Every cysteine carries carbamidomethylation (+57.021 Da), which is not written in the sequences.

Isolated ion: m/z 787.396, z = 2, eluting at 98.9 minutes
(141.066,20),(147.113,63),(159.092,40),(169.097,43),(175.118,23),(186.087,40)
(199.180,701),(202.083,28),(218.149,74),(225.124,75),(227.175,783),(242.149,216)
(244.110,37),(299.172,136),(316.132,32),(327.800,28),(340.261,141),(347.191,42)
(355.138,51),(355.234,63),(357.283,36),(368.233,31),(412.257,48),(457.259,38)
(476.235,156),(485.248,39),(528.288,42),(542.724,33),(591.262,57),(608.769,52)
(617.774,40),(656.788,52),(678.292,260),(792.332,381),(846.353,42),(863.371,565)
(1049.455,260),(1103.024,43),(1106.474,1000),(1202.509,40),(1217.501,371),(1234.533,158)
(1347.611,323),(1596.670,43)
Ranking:
* IILQGWANSDEEAK (99%)
Modified residues: none; Formula: C69H108N18O24; Calculated mass: 1572.7784 Da; Matched intensity: 91%; Order taken from the database: none
Peak assignments:
m/z 147.113: y1
m/z 218.149: y2
m/z 347.191: y3
m/z 476.235: y4
m/z 591.262: y5
m/z 678.292: y6
m/z 792.332: y7
m/z 863.371: y8
m/z 1049.455: y9
m/z 1106.474: y10
m/z 1234.533: y11
m/z 617.774: y11^2
m/z 1347.611: y12
m/z 227.175: b2
m/z 340.261: b3
m/z 846.353: y8-NH3
m/z 1217.501: y11-NH3
m/z 608.769: y11-H2O^2
m/z 199.180: a2
m/z 186.087: internal QG
m/z 202.083: internal NS
m/z 242.149: internal LQ
m/z 244.110: internal GW
m/z 299.172: internal LQG
m/z 355.234: internal ILQ
m/z 412.257: internal ILQG
m/z 485.248: internal LQGW
m/z 159.092: immonium W

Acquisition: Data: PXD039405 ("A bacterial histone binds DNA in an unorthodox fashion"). Protease used: trypsin. Fragmentation technique: HCD.